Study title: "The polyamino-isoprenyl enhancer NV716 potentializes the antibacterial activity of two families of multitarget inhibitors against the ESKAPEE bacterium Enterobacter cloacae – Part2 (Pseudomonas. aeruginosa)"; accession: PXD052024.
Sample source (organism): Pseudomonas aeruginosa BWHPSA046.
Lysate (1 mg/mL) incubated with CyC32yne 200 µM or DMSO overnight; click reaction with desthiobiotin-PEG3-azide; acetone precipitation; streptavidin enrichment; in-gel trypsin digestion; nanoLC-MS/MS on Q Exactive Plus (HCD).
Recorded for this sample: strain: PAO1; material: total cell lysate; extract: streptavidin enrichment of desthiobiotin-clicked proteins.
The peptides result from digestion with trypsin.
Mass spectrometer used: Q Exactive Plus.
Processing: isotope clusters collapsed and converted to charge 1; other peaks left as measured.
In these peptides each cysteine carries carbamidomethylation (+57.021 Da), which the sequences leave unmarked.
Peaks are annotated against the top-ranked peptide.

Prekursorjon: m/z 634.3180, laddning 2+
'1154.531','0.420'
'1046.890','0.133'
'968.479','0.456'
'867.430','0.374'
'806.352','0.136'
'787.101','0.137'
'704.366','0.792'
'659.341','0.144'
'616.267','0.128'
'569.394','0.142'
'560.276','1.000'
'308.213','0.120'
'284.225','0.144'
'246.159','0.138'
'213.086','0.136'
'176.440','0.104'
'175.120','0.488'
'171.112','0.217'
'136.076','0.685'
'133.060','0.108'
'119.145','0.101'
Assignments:
175.120 y1
704.366 y6
867.430 y7
968.479 y8
1154.531 y10
171.112 b2
136.076 imm. Y
Match: IGETYSQTVNR [firm, 99%]
Formula: C53H86N16O20; Theoretical neutral mass: 1266.6204 Da; Precursor error: +0.8 ppm; Matched intensity: 56%; Cleavages seen: 6 of 10; Order taken from the database: S6-N10